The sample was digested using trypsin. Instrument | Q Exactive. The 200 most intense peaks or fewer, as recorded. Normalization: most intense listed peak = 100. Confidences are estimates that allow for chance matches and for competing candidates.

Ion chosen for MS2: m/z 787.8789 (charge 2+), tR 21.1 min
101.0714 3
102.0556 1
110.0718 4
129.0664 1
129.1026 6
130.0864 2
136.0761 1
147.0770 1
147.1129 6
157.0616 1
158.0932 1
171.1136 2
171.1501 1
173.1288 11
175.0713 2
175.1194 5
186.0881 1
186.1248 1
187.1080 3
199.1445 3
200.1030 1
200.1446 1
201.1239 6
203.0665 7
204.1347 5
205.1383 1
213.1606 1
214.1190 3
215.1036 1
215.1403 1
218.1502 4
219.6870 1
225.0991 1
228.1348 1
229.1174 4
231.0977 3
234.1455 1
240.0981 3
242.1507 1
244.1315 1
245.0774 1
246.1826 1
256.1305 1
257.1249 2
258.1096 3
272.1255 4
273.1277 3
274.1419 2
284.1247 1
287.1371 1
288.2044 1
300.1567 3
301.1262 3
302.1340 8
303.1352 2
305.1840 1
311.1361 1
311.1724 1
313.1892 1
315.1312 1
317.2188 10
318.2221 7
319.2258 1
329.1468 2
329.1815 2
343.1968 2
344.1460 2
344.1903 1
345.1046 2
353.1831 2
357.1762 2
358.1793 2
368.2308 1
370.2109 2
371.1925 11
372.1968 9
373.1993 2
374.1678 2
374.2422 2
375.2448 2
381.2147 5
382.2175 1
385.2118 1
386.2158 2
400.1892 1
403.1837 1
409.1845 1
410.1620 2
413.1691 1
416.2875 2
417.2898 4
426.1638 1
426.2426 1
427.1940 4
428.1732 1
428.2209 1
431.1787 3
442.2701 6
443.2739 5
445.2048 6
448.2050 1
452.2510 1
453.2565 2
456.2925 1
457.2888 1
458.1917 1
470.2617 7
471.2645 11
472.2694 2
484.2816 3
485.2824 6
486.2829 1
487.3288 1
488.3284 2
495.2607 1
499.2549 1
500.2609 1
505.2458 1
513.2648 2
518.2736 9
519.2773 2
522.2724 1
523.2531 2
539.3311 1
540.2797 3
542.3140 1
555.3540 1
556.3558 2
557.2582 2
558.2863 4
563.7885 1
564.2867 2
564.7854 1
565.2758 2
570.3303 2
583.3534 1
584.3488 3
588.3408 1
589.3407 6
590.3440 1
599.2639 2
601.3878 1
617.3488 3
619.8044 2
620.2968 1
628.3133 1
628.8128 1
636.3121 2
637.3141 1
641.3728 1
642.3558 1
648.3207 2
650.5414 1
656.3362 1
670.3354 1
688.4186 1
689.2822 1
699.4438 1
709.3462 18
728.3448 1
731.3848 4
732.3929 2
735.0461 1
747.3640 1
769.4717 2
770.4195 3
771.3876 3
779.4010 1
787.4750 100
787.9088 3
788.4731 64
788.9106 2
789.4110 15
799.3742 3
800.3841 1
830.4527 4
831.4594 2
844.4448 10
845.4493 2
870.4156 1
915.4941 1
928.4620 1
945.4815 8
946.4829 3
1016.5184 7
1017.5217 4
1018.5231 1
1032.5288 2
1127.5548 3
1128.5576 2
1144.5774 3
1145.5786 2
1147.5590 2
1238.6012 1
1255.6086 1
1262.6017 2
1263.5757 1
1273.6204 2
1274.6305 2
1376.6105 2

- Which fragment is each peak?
  * 147.11 = y1 +K
* 218.15 = y2 +A
* 381.21 = y3 +Y
* 518.27 = y4 +H
* 731.38 = y6 +NV
* 830.45 = y7 +V
* 945.48 = y8 +D
* 1016.52 = y9 +A
* 1144.58 = y10 +Q
* 1273.62 = y11 +E
* 203.07 = b2 +SD
* 302.13 = b3 +V
* 431.18 = b4 +E
* 129.10 = y1-H2O
* 130.09 = y1-NH3
* 201.12 = y2-NH3
* 500.26 = y4-H2O
* 928.46 = y8-NH3
* 1127.55 = y10-NH3
* 563.79 = y10-H2O++
* 1255.61 = y11-H2O
* 628.31 = y11-H2O++
* 284.12 = b3-H2O
* 413.17 = b4-H2O
* 175.07 = a2
* 274.14 = a3
* 403.18 = a4
* 311.14 = int. EQA-H2O
* 313.19 = int. VNV
* 315.13 = int. QAD
* 329.15 = int. EQA
* 344.15 = int. DVE
* 357.18 = int. VEQ
* 101.07 = imm. Q
* 102.06 = imm. E
* 110.07 = imm. H
* 136.08 = imm. Y
* 303.14 = b3 iso1
* 382.22 = y3 iso1
* 519.28 = y4 iso1
* 628.81 = y11-H2O++ iso1
* 732.39 = y6 iso1
* 831.46 = y7 iso1
* 946.48 = y8 iso1
* 1017.52 = y9 iso1
* 1018.52 = y9 iso2
* 1128.56 = y10-NH3 iso1
* 1145.58 = y10 iso1
* 1274.63 = y11 iso1

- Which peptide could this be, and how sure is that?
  {"SDVEQADVNVHYAK": "high"}

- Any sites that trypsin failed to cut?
  The peptide contains none.

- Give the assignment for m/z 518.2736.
  The peak at m/z 518.2736 is assigned to y4, which represents the last 4 residues (HYAK), charge 1+.

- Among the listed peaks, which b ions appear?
  b2, b3 and b4.